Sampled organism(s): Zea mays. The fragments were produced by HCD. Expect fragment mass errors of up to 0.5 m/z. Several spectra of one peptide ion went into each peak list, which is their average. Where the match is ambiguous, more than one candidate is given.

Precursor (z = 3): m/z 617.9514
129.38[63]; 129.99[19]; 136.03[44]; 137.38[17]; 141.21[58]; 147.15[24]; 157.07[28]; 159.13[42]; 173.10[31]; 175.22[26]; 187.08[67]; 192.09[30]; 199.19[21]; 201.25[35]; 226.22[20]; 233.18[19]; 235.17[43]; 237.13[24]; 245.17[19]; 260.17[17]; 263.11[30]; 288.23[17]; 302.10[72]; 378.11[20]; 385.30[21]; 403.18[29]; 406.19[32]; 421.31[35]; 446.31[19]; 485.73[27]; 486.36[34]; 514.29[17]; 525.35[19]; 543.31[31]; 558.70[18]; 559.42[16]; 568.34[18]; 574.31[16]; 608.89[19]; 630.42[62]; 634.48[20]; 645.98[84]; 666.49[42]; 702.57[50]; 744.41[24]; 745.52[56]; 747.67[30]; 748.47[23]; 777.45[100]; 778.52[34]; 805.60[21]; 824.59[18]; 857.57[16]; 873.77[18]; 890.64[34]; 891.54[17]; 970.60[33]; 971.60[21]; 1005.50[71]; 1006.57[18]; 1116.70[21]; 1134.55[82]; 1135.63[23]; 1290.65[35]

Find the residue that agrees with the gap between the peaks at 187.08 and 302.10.
The two peaks differ by 115.02; this matches aspartate (D), residue mass 115.03.

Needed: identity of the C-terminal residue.
K (lysine).

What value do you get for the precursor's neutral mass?
By the relation M = (m/z − 1.00728) × 3, M is 1850.832 Da.

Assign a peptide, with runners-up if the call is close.
ADDFLGVEDIFSHSGDK
Confidence: almost certain, 99%

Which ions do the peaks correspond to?
- y7, 777.45
- y12 2+, 645.98
- y10, 1134.55
- b3, 302.10
- y9, 1005.50
- b2, 187.08
- y6, 630.42
- y13 2+, 702.57
- a2, 159.13
- y12, 1290.65
- y7 M+1, 778.52
- y4, 406.19
- y5, 543.31
- y1, 147.15
- y10 M+1, 1135.63
- y2-NH3, 245.17
- y5-H2O, 525.35
- y15-H2O 2+, 824.59
- y9 M+1, 1006.57

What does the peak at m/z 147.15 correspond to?
m/z 147.15: y1, the last residue (K), charge 1+.

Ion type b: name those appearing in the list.
b2 and b3.

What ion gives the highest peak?
At m/z 777.45 the ion is y7, which denotes the last 7 residues (FSHSGDK), charge 1+.

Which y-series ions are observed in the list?
y1, y4, y5, y6, y7, y9, y10, y12 and y13.